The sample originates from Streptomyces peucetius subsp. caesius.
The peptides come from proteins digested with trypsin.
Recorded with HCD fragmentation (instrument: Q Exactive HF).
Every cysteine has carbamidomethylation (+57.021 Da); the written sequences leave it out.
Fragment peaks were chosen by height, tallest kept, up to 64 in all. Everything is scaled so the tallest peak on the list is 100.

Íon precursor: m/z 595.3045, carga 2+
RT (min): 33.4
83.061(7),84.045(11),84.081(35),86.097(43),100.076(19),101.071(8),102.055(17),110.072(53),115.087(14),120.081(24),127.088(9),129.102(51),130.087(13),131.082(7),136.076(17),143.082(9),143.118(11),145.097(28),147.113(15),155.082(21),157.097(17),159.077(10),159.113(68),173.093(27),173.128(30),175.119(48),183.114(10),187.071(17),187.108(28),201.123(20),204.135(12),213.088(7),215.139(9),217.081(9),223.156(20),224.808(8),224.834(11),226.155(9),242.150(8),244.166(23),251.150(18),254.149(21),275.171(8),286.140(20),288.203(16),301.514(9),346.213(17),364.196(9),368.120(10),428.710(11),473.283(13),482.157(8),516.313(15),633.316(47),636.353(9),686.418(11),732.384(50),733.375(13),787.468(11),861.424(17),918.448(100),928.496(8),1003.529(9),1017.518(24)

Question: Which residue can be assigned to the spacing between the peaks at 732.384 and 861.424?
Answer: Observed difference: 129.040. Matching residue: glutamate (E). Residue mass: 129.043.

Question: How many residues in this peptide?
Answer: It contains 11 residues.

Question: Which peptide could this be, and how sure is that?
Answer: {"ATVGEVCNALR": 0.99}

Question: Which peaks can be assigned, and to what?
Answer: 84.045 imm. E-H2O, 86.097 imm. L/I, 102.055 imm. E, 145.097 a2, 155.082 b2-H2O, 173.093 b2, 175.119 y1, 244.166 a3, 254.149 b3-H2O, 286.140 VGE internal, 288.203 y2, 473.283 y4, 633.316 y5, 732.384 y6, 861.424 y7, 918.448 y8, 1017.518 y9

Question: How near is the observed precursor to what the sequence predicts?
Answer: +2.0 ppm, based on a calculated m/z of 595.3033.

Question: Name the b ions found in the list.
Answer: b2.